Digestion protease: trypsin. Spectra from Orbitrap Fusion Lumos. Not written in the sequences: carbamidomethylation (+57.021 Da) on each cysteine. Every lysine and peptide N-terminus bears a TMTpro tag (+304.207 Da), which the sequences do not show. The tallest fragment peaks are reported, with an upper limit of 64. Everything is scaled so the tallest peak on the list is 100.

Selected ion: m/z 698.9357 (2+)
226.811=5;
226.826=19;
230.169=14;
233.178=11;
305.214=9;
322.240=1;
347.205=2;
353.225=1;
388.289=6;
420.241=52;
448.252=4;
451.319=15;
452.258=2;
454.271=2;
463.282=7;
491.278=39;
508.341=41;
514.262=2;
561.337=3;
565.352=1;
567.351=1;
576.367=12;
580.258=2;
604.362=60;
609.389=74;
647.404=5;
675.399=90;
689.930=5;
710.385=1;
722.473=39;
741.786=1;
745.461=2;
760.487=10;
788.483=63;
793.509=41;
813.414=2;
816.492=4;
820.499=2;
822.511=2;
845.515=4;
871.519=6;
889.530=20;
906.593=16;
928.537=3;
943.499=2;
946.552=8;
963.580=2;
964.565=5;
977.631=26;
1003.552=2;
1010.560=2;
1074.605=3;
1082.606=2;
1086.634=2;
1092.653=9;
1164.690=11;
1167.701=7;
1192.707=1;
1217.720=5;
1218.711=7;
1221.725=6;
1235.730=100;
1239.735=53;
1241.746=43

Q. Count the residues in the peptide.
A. 8 residues in total.

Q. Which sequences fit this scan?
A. DALAITGK, probability 0.99

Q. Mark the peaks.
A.
ion	m/z
intact tag	305.214
y4-NH3++	353.225
b1	420.241
y1	451.319
a2	463.282
b2	491.278
y2	508.341
a3	576.367
b3	604.362
y3	609.389
a4	647.404
b4	675.399
precursor-H2O++	689.930
y4	722.473
a5	760.487
b5	788.483
y5	793.509
b6-H2O	871.519
b6	889.530
y6	906.593
b7-H2O	928.537
b7	946.552
y7	977.631

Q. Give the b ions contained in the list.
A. b1, b2, b3, b4, b5, b6 and b7.